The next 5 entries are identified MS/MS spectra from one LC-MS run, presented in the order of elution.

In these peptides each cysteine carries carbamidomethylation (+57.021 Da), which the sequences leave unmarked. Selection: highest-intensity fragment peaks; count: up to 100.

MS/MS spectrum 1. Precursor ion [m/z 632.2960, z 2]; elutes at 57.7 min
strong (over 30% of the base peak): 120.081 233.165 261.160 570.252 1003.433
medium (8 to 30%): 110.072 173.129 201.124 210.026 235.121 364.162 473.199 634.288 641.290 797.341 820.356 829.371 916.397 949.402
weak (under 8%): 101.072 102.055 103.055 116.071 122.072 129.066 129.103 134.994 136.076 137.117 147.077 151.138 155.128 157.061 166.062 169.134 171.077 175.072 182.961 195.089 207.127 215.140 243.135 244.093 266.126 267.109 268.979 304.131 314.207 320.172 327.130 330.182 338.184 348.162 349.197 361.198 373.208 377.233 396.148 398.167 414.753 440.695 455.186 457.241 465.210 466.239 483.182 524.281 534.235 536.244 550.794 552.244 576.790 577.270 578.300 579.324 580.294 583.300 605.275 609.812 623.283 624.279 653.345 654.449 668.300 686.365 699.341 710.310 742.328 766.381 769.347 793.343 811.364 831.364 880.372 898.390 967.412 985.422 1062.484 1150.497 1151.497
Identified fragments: 102.06 = immonium E | 110.07 = immonium H | 120.08 = immonium F | 147.08 = int SS-CO | 157.06 = int SS-H2O | 175.07 = int SS | 233.17 = a2 | 235.12 = int PH | 261.16 = b2 | 267.11 = int HE | 330.18 = b3-H2O | 364.16 = int PHE | 455.19 = y4-H2O | 465.21 = int PHET | 473.20 = y4 | 552.24 = y5-H2O | 570.25 = y5 | 623.28 = precursor-H2O^2+ | 641.29 = y6 | 742.33 = y7 | 811.36 = y8-H2O | 829.37 = y8 | 898.39 = y9-H2O | 916.40 = y9 | 985.42 = y10-H2O | 1003.43 = y10 | 1150.50 = y11 | 1151.50 = y11 isotope
What it could be:
1) LFSSSTAPHETS (prob. 99%)
Protein's organism: Homo sapiens

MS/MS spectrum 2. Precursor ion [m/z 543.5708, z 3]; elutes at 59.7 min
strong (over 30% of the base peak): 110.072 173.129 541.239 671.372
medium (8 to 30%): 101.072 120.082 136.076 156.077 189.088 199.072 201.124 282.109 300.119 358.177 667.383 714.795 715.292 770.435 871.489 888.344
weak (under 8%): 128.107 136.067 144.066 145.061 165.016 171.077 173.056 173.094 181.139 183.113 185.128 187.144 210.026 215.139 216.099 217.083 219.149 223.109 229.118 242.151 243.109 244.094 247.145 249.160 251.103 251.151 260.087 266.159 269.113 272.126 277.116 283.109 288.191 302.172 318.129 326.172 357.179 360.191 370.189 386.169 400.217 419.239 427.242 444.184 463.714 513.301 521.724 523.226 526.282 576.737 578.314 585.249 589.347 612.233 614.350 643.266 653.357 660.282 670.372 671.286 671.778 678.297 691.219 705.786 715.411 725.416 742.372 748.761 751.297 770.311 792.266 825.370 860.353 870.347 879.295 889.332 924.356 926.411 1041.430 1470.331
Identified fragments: 101.07 = immonium Q | 110.07 = immonium H | 120.08 = immonium F | 145.06 = int SG | 156.08 = y1 | 173.06 = int GD | 173.13 = a2 | 183.11 = b2-H2O | 189.09 = int DT-CO | 199.07 = int DT-H2O | 201.12 = b2 | 216.10 = int DQ-CO | 217.08 = int DT | 243.11 = y2 | 244.09 = int DQ | 260.09 = int SGD | 386.17 = int PSGGS | 444.18 = y5 | 463.71 = y9^2+ | 523.23 = y6-H2O | 541.24 = y6 | 576.74 = y11-NH3^2+ | 585.25 = y11^2+ | 660.28 = y7-H2O | 671.29 = y13^2+ | 678.30 = y7 | 705.79 = y14-H2O^2+ | 714.80 = y14^2+ | 715.29 = y14^2+ isotope | 825.37 = y8 | 926.41 = y9 | 1041.43 = y10
What it could be:
1) SLSGDQDTFHPSGGSH (prob. 99%)
Protein's organism: Homo sapiens

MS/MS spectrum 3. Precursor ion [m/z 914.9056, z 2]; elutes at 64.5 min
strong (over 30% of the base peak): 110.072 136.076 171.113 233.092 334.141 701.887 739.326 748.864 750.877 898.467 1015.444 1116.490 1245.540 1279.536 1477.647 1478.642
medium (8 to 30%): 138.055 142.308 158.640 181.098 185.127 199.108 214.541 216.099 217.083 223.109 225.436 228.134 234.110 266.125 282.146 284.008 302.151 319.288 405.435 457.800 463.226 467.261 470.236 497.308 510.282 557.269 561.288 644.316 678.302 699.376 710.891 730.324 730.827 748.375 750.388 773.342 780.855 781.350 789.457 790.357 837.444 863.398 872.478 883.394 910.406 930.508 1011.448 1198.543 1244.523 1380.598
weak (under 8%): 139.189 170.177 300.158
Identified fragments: 110.07 = immonium H | 136.08 = immonium Y | 171.11 = int TP-CO | 181.10 = int TP-H2O | 199.11 = int TP | 216.10 = y2-H2O | 217.08 = y2-NH3 | 223.11 = a2 | 228.13 = int VQ | 233.09 = b2-H2O | 234.11 = y2 | 334.14 = b3-H2O | 470.24 = y4 | 557.27 = y5 | 730.32 = y14-H2O^2+ | 730.83 = y14-NH3^2+ | 739.33 = y14^2+ | 773.34 = y7 | 780.86 = y15-H2O^2+ | 781.35 = y15-NH3^2+ | 883.39 = y8-H2O | 910.41 = b9-H2O | 1015.44 = y10 | 1116.49 = y11 | 1279.54 = y12 | 1380.60 = y13 | 1477.65 = y14 | 1478.64 = y14 isotope
What it could be:
1) YSTPTYTGGQSESHVQS (prob. 99%)
Protein's organism: Homo sapiens

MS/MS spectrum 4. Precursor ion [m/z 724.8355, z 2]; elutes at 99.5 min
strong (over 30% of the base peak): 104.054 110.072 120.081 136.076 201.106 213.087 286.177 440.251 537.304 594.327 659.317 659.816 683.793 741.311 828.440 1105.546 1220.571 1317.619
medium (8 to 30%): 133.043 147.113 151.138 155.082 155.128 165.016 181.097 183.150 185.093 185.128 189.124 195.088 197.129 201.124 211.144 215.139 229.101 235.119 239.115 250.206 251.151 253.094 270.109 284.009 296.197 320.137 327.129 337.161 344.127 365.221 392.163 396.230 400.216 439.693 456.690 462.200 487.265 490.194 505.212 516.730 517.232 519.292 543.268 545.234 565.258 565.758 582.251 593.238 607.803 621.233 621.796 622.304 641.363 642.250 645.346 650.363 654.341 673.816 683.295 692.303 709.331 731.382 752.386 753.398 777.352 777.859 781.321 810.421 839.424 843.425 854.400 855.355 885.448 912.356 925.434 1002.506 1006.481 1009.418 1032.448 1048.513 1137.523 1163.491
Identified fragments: 104.05 = immonium M | 110.07 = immonium H | 136.08 = immonium Y | 155.08 = int GP | 183.15 = int PL-CO | 185.09 = int PD-CO | 189.12 = y2 | 195.09 = int HG | 201.11 = a2 | 211.14 = int PL | 213.09 = int PD | 229.10 = b2 | 235.12 = int PH | 270.11 = int PDG | 286.18 = y3 | 327.13 = int PDGG | 344.13 = b3 | 365.22 = int PGPL | 440.25 = y5 | 456.69 = b9^2+ | 490.19 = int PDGGY | 505.21 = b10^2+ | 537.30 = y6 | 543.27 = int PHGPPG | 582.25 = b12^2+ | 593.24 = a6 | 594.33 = y7 | 621.23 = b6 | 659.32 = y14^2+ | 659.82 = y14^2+ isotope | 731.38 = y8 | 828.44 = y9 | 855.36 = b8 | 912.36 = b9 | 1009.42 = b10 | 1048.51 = y11 | 1105.55 = y12 | 1163.49 = b12 | 1220.57 = y13 | 1317.62 = y14
What it could be:
1) MPDGGYPHGPPGPLG (prob. 99%)
Protein's organism: Homo sapiens

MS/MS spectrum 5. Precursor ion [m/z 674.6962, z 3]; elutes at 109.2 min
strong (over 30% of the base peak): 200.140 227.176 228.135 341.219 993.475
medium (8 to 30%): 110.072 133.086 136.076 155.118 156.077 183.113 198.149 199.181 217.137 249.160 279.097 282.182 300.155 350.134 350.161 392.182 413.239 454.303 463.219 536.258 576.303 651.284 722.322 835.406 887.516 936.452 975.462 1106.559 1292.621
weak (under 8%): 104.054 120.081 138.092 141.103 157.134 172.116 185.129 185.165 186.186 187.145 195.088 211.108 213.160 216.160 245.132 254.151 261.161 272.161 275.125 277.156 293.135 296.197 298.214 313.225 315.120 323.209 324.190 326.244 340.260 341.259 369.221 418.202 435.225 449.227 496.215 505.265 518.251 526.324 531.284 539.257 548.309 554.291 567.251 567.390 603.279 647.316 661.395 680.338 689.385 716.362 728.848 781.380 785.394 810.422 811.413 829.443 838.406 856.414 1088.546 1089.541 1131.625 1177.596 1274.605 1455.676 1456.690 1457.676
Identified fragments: 110.07 = immonium H | 136.08 = immonium Y | 156.08 = y1 | 157.13 = int AI-CO | 185.13 = int AI | 195.09 = int GH | 199.18 = int LL-CO | 200.14 = a2 | 211.11 = b2-NH3 | 227.18 = int LL | 228.14 = b2 | 249.16 = int LY-CO | 254.15 = int IGT-H2O | 272.16 = int IGT | 275.13 = y2-H2O | 277.16 = int LY | 279.10 = int YD | 293.14 = y2 | 300.16 = int DAI | 313.23 = a3 | 323.21 = b3-H2O | 324.19 = b3-NH3 | 340.26 = int LLI | 341.22 = b3 | 350.13 = int YDA | 350.16 = y3 | 392.18 = int LYD | 418.20 = y8^2+ | 449.23 = y4 | 454.30 = b4 | 463.22 = int LYDA | 505.27 = int ILYD | 518.25 = y5-H2O | 536.26 = y5 | 567.39 = b5 | 651.28 = y6 | 722.32 = y7 | 835.41 = y8 | 936.45 = y9 | 975.46 = y10-H2O | 993.48 = y10 | 1088.55 = y11-H2O | 1089.54 = y11-H2O isotope | 1106.56 = y11 | 1177.60 = y12 | 1274.61 = y13-H2O | 1292.62 = y13 | 1455.68 = y14 | 1456.69 = y14 isotope
What it could be:
1) NLLILYDAIGTLADSVGHH (prob. 99%)

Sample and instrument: Source species: Homo sapiens. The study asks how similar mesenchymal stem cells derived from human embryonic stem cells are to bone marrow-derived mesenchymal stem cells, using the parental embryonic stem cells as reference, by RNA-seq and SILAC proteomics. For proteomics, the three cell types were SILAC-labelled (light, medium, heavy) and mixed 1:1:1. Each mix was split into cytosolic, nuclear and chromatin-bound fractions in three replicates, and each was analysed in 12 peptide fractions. The sample: material: cultured cells; method: SILAC triplex (light, medium, heavy), Q Exactive HCD DDA; mixed cell types: embryonic stem cells, embryonic stem cell-derived MSC, bone marrow-derived MSC; extract: chromatin-bound protein fraction; fraction: 4. Note that fragmentation was by HCD.